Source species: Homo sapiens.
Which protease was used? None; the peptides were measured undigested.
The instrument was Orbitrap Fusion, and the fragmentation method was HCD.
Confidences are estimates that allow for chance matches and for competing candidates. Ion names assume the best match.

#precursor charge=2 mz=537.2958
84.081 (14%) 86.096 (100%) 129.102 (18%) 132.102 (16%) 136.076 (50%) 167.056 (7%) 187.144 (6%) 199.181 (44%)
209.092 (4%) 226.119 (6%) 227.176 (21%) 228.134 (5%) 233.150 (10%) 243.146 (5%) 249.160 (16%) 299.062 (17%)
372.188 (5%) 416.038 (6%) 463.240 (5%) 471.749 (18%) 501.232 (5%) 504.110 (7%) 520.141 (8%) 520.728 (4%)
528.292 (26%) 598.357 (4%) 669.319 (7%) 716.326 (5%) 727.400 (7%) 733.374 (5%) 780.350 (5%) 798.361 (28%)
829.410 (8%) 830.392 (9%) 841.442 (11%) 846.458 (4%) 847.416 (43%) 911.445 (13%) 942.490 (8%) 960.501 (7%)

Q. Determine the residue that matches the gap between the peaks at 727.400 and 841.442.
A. With a residue mass of 114.043, asparagine (N) matches the gap of 114.042.

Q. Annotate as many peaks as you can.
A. 132.102 [y(1)] | 233.150 [y(2)] | 733.374 [y(6)] | 847.416 [y(7)] | 960.501 [y(8)] | 227.176 [b(2)] | 598.357 [b(5)] | 727.400 [b(6)] | 841.442 [b(7)] | 942.490 [b(8)] | 471.749 [b(8)++] | 829.410 [y(7)-H2O] | 830.392 [y(7)-NH3] | 463.240 [b(8)-NH3++] | 199.181 [a(2)] | 528.292 [precursor-H2O++] | 228.134 [LN internal] | 243.146 [NK internal] | 372.188 [NKE internal] | 501.232 [NKEE internal] | 84.081 [imm. K-NH3] | 86.096 [imm. L/I]

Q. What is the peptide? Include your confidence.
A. LLNKEENTL (confident, 99%)

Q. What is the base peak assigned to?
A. m/z 86.096, ion imm. L/I, the immonium ion of leucine or isoleucine.

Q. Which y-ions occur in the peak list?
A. y1, y2, y6, y7 and y8.